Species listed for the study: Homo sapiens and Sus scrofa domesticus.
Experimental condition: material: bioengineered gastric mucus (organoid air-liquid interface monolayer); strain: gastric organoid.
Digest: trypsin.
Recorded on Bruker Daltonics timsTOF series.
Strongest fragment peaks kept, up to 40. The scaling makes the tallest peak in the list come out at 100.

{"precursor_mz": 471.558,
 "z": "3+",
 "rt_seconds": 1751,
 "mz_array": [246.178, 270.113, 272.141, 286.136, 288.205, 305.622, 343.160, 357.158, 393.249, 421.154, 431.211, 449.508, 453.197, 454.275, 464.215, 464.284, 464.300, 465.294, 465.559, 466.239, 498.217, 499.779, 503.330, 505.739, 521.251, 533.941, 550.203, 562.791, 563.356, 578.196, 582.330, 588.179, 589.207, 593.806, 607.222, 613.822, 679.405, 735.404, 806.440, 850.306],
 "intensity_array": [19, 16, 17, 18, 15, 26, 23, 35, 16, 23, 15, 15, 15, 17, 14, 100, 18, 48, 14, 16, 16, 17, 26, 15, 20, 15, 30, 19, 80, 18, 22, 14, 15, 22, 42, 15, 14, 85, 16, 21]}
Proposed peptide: C(cam)LM(ox)EGAGDVAFVK [confident]
Modifications: carbamidomethylation on C1 and oxidation on M3
Bonds covered: 8 of 12
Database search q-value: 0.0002
Protein match: Serotransferrin (TF, Q29443)
Organism: Bos taurus
Observed mass: 1411.652 Da
Ions assigned:
y2: 246.18
internal AGDV: 343.16
b3-CH4SO: 357.16
y3: 393.25
b3: 421.15
y4: 464.28
prec-H2O^3+: 465.56
b4: 550.20
y5: 563.36
b5-H2O: 589.21
b5: 607.22
y7: 735.40
y8: 806.44
b8: 850.31